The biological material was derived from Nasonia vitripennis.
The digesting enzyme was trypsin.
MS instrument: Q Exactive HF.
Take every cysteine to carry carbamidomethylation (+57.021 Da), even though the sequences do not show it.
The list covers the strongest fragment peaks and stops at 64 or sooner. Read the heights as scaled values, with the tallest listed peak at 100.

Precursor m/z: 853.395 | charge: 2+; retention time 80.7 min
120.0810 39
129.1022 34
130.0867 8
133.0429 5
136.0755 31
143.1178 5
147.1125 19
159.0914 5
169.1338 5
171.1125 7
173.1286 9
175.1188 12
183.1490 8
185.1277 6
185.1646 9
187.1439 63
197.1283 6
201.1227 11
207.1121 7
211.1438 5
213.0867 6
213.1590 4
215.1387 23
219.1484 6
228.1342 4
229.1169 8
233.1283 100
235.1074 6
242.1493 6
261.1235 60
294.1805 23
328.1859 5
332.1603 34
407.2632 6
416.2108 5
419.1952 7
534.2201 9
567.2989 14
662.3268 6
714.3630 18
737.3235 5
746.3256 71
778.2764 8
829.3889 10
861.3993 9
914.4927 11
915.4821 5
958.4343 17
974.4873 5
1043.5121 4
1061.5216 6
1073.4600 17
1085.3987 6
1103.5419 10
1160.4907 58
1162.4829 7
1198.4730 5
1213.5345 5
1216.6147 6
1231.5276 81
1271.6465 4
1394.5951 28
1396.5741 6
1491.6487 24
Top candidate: TLPYASDEDFCIFK
Confidence in the match: 0.99
Not ruled out: none
PTMs: only the fixed ones
Theoretical neutral mass: 1704.7705 Da
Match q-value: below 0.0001
Species: Nasonia vitripennis
Precursor neutral mass: 1704.775 Da
What each peak is: imm. F (120.0810), y_1-H2O (129.1022), y_1-NH3 (130.0867), imm. C(cam) (133.0429), imm. Y (136.0755), y_1 (147.1125), internal LP-CO (183.1490), a_2 (187.1439), b_2-H2O (197.1283), internal YA-CO (207.1121), internal LP (211.1438), b_2 (215.1387), internal PY-CO (233.1283), internal YA (235.1074), internal PY (261.1235), y_2 (294.1805), internal PYA (332.1603), y_3 (407.2632), internal PYAS (419.1952), internal PYASD (534.2201), y_4 (567.2989), y_5 (714.3630), y_12-H2O++ (737.3235), y_12++ (746.3256), y_6 (829.3889), y_7 (958.4343), y_8 (1073.4600), y_9 (1160.4907), y_10 (1231.5276), y_11 (1394.5951), y_12 (1491.6487)